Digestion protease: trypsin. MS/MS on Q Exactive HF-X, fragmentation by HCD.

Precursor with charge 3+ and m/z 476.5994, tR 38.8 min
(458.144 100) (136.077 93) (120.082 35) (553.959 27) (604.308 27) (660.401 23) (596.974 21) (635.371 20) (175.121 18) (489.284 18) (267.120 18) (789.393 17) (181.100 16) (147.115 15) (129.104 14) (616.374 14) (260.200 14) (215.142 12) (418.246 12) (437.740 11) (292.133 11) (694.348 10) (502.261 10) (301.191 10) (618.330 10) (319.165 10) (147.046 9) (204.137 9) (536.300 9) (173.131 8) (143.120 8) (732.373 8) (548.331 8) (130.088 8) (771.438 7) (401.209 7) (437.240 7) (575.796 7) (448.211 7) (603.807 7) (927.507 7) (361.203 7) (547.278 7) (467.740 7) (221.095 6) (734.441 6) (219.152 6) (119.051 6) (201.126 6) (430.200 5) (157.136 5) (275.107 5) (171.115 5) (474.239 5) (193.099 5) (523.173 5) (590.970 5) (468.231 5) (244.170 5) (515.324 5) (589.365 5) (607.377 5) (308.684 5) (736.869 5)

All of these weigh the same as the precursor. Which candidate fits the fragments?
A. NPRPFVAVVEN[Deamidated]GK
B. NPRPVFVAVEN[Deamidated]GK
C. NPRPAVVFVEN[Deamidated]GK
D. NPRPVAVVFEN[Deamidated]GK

NPRPAVVFVEN[Deamidated]GK, labeled C. Series b and y, matched ions: 5 for A, 5 for B, 9 for C and 7 for D.

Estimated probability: 99%
Peak labels:
- y1, 147.115
- y2, 204.137
- y3, 319.165
- y4, 448.211
- y5, 547.278
- y6, 694.348
- b5, 536.300
- b6, 635.371
- b7, 734.441
- y1-H2O, 129.104
- y1-NH3, 130.088
- y4-H2O, 430.200
- y8-H2O(2+), 437.740
- a6, 607.377
- Imm-F, 120.082